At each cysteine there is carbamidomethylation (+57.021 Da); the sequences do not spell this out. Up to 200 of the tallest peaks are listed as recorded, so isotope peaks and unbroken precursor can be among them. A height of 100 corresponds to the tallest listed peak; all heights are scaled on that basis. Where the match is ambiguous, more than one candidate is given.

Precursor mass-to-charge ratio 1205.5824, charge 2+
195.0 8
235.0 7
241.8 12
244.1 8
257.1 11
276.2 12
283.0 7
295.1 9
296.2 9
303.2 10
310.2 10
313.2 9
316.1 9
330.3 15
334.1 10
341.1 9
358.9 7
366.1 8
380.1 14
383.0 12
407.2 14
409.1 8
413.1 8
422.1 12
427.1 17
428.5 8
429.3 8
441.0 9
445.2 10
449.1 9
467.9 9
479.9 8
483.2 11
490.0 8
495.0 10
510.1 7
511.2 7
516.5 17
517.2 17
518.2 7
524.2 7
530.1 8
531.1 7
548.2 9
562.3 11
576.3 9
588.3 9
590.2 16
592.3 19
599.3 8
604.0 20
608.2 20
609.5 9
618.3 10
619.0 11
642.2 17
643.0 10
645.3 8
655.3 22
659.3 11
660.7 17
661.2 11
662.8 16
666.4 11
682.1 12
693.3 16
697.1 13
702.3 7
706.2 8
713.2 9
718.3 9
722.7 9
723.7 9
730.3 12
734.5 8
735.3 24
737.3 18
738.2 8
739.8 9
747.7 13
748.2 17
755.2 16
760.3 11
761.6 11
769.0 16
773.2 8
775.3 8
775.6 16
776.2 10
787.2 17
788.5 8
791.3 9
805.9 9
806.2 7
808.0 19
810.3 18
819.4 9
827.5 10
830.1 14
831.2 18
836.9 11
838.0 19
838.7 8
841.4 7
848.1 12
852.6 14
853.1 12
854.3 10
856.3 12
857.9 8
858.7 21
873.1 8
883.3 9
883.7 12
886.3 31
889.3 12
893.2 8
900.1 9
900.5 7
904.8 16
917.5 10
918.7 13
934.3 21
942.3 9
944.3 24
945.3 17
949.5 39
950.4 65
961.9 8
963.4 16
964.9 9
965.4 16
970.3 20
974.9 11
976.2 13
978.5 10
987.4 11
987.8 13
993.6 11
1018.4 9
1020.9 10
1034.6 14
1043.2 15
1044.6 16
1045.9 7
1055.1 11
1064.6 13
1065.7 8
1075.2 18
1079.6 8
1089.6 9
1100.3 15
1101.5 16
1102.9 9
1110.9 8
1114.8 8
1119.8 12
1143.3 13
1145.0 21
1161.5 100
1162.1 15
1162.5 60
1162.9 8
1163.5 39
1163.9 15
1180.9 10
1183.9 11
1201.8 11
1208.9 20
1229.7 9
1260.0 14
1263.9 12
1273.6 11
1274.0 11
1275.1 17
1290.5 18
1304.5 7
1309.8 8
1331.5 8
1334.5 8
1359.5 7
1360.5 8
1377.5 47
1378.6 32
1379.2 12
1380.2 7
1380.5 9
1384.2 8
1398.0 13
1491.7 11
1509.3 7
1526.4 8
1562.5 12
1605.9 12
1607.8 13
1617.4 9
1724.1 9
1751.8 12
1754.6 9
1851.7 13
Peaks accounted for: 276.2 is y2, 407.2 is y3, 735.3 is y6, 949.5 is y8, 1064.6 is y9, 1161.5 is y10, 1290.5 is y11, 1377.5 is y12, 313.2 is b3, 427.1 is b4, 642.2 is b6, 1359.5 is y12-H2O, 295.1 is b3-H2O, 296.2 is b3-NH3, 409.1 is b4-H2O, 524.2 is b5-NH3, 1065.7 is y9 13C, 1378.6 is y12 13C
Likeliest peptide: LQANNTYDLSEPDLTNTLMTR [confident, 99%]
Mods: none
Chemical formula: C101H164N28O38S
Calculated mass: 2409.1482 Da
Mass error: +0.8 ppm
Matched intensity: 15%
Bonds covered: 11 of 20
Protein: Carbohydrate-selective porin OprB (Tery_0838, Q117S3)
Residues whose order the peaks leave open: L1-A3, N5-T6, Y7-L9, L14-T15, N16-L18, T20-R21

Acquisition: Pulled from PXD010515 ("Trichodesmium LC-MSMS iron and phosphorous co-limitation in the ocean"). Origin (species): Trichodesmium erythraeum IMS101. Sample conditions: strain: IMS101. The peptides result from digestion with trypsin. The measurements were made on Orbitrap Fusion. Expect fragment mass errors of up to 0.5 m/z.